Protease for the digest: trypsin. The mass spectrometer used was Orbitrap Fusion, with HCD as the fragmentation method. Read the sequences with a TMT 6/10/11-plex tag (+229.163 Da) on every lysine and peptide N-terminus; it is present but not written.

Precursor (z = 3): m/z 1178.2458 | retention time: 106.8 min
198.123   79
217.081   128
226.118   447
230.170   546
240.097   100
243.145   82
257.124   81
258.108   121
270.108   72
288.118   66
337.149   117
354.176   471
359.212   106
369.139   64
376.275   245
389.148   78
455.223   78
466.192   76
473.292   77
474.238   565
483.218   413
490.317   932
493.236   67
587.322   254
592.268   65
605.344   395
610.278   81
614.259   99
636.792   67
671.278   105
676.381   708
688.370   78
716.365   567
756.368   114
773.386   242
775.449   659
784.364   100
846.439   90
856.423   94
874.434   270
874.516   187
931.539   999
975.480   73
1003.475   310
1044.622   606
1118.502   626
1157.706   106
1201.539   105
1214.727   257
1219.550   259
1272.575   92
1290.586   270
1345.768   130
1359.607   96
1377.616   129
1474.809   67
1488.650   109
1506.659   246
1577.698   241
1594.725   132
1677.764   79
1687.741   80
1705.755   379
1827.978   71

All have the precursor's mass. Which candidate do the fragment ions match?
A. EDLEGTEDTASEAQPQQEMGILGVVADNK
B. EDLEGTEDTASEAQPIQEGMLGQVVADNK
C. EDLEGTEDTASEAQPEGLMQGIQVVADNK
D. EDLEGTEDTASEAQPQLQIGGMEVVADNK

The peptide is EDLEGTEDTASEAQPQQEMGILGVVADNK (A).

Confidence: firm
What each peak is: internal-QP-CO 198.12; internal-DT 217.08; internal-QP 226.12; tag ion 230.17; internal-QE-H2O 240.10; internal-QQ 257.12; internal-QE 258.11; internal-EGT-H2O 270.11; internal-EGT 288.12; internal-QPQ 354.18; b1 359.21; y1 376.28; internal-QEM 389.15; y2-NH3 473.29; b2 474.24; internal-PQQE 483.22; y2 490.32; b3 587.32; y3 605.34; internal-PQQEM 614.26; internal-PQQEMG 671.28; y4 676.38; a4 688.37; b4 716.37; b5 773.39; y5 775.45; a6 846.44; b6-H2O 856.42; b6 874.43; y6 874.52; y7 931.54; a7 975.48; b7 1003.48; y8 1044.62; b8 1118.50; y9 1157.71; b9-H2O 1201.54; y10 1214.73; b9 1219.55; b10-H2O 1272.58; b10 1290.59; y11 1345.77; b11-H2O 1359.61; b11 1377.62; y12 1474.81; b12-H2O 1488.65; b12 1506.66; b13 1577.70; a14 1677.76; b14-H2O 1687.74; b14 1705.76; y15 1827.98